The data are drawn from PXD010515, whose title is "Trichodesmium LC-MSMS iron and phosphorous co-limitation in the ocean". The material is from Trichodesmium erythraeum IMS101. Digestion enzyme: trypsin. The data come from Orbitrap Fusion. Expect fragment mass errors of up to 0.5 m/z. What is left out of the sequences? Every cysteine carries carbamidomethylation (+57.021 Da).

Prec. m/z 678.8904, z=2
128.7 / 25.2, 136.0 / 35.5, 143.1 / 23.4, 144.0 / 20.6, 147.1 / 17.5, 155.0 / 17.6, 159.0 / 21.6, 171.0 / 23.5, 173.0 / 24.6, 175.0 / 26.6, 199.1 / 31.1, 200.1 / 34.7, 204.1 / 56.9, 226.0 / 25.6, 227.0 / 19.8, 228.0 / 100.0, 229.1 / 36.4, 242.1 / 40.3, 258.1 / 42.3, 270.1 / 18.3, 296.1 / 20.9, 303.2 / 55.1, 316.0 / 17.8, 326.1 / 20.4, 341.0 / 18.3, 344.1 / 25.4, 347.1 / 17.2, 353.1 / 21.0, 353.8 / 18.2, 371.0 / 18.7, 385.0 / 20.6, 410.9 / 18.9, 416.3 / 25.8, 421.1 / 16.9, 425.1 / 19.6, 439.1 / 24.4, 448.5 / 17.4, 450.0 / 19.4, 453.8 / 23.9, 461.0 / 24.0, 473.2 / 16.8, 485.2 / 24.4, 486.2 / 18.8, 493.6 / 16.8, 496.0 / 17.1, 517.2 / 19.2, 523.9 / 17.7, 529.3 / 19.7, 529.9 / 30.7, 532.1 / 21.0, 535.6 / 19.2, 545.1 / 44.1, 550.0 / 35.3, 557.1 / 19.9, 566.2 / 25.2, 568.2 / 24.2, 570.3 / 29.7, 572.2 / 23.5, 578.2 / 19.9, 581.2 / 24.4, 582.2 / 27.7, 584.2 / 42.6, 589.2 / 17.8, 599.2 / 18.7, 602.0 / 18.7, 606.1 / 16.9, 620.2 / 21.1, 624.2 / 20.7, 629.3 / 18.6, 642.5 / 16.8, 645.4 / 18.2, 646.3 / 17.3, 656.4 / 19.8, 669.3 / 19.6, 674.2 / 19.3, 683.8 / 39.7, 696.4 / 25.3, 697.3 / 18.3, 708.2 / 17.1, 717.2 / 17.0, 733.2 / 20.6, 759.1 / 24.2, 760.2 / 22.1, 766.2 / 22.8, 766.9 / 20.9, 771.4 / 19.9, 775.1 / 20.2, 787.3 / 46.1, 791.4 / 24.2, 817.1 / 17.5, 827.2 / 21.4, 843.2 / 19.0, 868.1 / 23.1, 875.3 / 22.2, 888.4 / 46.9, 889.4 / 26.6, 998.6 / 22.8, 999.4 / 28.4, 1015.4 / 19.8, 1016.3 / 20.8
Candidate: LNIQELETIVGK
Posterior probability: 99%
Could also be: -
Formula: C60H105N15O20 | Error: +0.2 ppm | Intensity explained: 19% | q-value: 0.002 | Source protein: FAD linked oxidase-like (Tery_2054, Q113M9) | Organism: Trichodesmium erythraeum
Annotation: {"y1 +K": 147.1, "y2 +G": 204.1, "y3 +V": 303.2, "y4 +I": 416.3, "y5 +T": 517.2, "y6 +E": 646.3, "y8 +EL": 888.4, "b2 +LN": 228.0, "y6-NH3": 629.3, "b5-NH3": 581.2, "a2": 200.1, "a5": 570.3, "y8 isotope": 889.4}